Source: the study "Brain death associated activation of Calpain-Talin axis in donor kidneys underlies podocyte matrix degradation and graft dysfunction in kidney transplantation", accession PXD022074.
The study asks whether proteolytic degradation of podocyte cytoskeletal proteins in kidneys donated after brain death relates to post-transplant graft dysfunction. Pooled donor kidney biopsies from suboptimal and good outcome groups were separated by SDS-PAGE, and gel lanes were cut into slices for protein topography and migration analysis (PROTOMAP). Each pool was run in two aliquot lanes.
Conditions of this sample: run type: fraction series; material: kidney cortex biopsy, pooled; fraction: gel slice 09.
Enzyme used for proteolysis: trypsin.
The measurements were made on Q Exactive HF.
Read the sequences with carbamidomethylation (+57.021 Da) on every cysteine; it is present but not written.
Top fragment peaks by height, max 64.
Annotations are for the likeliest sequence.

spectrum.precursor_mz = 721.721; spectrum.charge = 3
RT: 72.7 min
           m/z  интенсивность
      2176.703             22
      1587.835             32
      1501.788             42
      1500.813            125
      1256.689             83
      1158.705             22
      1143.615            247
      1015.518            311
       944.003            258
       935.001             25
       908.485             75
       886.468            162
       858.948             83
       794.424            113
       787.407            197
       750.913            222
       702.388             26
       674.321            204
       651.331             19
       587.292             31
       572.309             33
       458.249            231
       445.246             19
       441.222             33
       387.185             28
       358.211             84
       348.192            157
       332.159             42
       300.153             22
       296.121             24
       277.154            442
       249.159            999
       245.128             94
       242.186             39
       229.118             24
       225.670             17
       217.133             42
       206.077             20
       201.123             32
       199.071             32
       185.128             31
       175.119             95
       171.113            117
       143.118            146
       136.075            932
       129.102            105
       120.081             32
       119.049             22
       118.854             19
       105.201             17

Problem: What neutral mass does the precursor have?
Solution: From (m/z − 1.00728) × 3 we get 2162.141 Da.

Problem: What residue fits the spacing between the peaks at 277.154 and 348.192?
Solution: A residue mass of 71.037, that of alanine (A), matches the observed gap of 71.038.

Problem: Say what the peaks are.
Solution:
m/z 175.119: y1 +R
m/z 458.249: y3 +PW
m/z 587.292: y4 +E
m/z 674.321: y5 +S
m/z 787.407: y6 +L
m/z 886.468: y7 +V
m/z 1015.518: y8 +E
m/z 1143.615: y9 +K
m/z 572.309: y9++
m/z 1256.689: y10 +L
m/z 702.388: y11++ +F
m/z 1500.813: y12 +P
m/z 750.913: y12++
m/z 1587.835: y13 +S
m/z 794.424: y13++
m/z 858.948: y14++ +E
m/z 908.485: y15++ +V
m/z 944.003: y16++ +A
m/z 277.154: b2 +YL
m/z 348.192: b3 +A
m/z 441.222: y3-NH3
m/z 935.001: y16-H2O++
m/z 249.159: a2
m/z 143.118: int(AV-CO)
m/z 171.113: int(AV)
m/z 185.128: int(LA)
m/z 201.123: int(LS)
m/z 217.133: int(PF-CO)
m/z 229.118: int(VE)
m/z 242.186: int(LK)
m/z 245.128: int(PF)
m/z 300.153: int(AVE)
m/z 332.159: int(SPF)
m/z 358.211: int(PFL)
m/z 387.185: int(AVES)
m/z 445.246: int(SPFL)
m/z 120.081: Imm-F
m/z 136.075: Imm-Y

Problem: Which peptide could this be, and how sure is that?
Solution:
1) YLAVESPFLKEVLSEPWR (0.99)

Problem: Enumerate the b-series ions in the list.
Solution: b2 and b3.

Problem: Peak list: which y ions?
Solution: y1, y3, y4, y5, y6, y7, y8, y9, y10, y11, y12, y13, y14, y15 and y16.

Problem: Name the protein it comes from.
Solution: Carnitine O-palmitoyltransferase 1, liver isoform (CPT1A, P50416), residues 666 to 683.

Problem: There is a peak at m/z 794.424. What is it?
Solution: mz=794.424; ion=y13++; description=the last 13 residues (SPFLKEVLSEPWR), charge 2+